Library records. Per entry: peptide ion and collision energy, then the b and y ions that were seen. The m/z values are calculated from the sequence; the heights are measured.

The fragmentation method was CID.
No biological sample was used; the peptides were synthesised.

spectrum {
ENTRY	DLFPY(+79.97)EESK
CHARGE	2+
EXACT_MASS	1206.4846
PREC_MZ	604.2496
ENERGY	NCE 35
(229.118, 12) [b2]  (234.145, 1) [y2]  (376.187, 27) [b3]  (416.660, 19) [y6(2+)]  (473.239, 2) [b4]
(490.194, 75) [y7(2+)]  (546.736, 2) [y8(2+)]  (735.260, 2) [y5]  (832.312, 100) [y6]  (979.381, 10) [y7]
}

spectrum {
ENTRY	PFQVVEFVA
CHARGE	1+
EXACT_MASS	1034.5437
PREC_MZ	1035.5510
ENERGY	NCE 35
(373.187, 3) [b3]  (472.255, 6) [b4]  (571.324, 8) [b5]  (700.366, 12) [b6]  (791.430, 1) [y7]
(847.435, 51) [b7]  (946.503, 100) [b8]
}

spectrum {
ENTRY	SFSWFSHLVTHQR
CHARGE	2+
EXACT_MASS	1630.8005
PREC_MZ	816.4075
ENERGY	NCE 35
(235.108, 2) [b2]  (303.178, 10) [y2]  (322.140, 3) [b3]  (440.236, 21) [y3]  (445.751, 7) [y7(2+)]
(489.267, 7) [y8(2+)]  (508.219, 3) [b4]  (541.284, 89) [y4]  (546.269, 1) [b9(2+)]  (562.802, 16) [y9(2+)]
(596.793, 2) [b10(2+)]  (640.353, 73) [y5]  (655.287, 4) [b5]  (655.841, 41) [y10(2+)]  (665.322, 2) [b11(2+)]
(699.357, 67) [y11(2+)]  (729.352, 6) [b12(2+)]  (742.320, 7) [b6]  (753.437, 62) [y6]  (772.891, 12) [y12(2+)]
(879.378, 18) [b7]  (890.495, 61) [y7]  (977.528, 100) [y8]  (992.462, 48) [b8]  (1091.531, 57) [b9]
(1124.596, 55) [y9]  (1192.579, 12) [b10]  (1310.675, 6) [y10]  (1329.637, 9) [b11]  (1397.707, 7) [y11]
(1457.696, 11) [b12]
}

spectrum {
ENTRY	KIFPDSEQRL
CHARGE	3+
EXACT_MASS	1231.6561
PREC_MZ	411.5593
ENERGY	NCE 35
(132.102, 4) [y1]  (208.634, 14) [y3(2+)]  (242.186, 6) [b2]  (243.657, 2) [b4(2+)]  (273.156, 4) [y4(2+)]
(288.203, 12) [y2]  (301.171, 8) [b5(2+)]  (316.672, 14) [y5(2+)]  (344.687, 10) [b6(2+)]  (374.185, 8) [y6(2+)]
(389.255, 66) [b3]  (416.262, 100) [y3]  (422.712, 12) [y7(2+)]  (473.237, 6) [b8(2+)]  (486.307, 2) [b4]
(496.246, 10) [y8(2+)]  (545.304, 8) [y4]  (551.288, 18) [b9(2+)]  (552.788, 10) [y9(2+)]  (601.334, 14) [b5]
(632.336, 6) [y5]  (688.366, 4) [b6]
}

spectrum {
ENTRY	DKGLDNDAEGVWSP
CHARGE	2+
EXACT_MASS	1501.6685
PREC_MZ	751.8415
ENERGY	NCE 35
(389.182, 7) [y3]  (414.235, 2) [b4]  (529.262, 3) [b5]  (545.272, 4) [y5]  (557.754, 2) [b11(2+)]
(643.305, 2) [b6]  (650.794, 9) [b12(2+)]  (674.314, 3) [y6]  (694.328, 100) [y13(2+)]  (758.332, 1) [b7]
(829.369, 5) [b8]  (958.411, 12) [b9]  (974.421, 3) [y9]  (1015.433, 2) [b10]  (1089.448, 2) [y10]
(1114.501, 34) [b11]  (1259.554, 2) [y12]  (1300.580, 34) [b12]  (1387.612, 21) [b13]
}

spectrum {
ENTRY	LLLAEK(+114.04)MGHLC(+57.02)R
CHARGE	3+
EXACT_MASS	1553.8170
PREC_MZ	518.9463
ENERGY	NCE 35
(227.175, 8) [b2]  (340.259, 2) [b3]  (387.181, 1) [y6(2+)]  (508.250, 3) [y7(2+)]  (572.771, 5) [y8(2+)]
(608.290, 25) [y9(2+)]  (664.832, 100) [y10(2+)]  (721.374, 5) [y11(2+)]
}

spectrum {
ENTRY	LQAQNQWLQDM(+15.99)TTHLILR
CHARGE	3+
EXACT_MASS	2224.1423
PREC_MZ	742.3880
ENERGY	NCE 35
(242.150, 6) [b2]  (313.187, 2) [b3]  (401.287, 2) [y3]  (500.784, 1) [y8(2+)]  (514.371, 2) [y4]
(555.289, 1) [b5]  (558.298, 2) [y9(2+)]  (622.327, 5) [y10(2+)]  (651.430, 2) [y5]  (678.869, 8) [y11(2+)]
(683.347, 1) [b6]  (771.909, 13) [y12(2+)]  (835.938, 5) [y13(2+)]  (853.525, 1) [y7]  (869.426, 1) [b7]
(892.959, 22) [y14(2+)]  (956.989, 16) [y15(2+)]  (992.507, 100) [y16(2+)]  (1000.561, 1) [y8]  (1056.536, 2) [y17(2+)]
(1115.588, 1) [y9]
}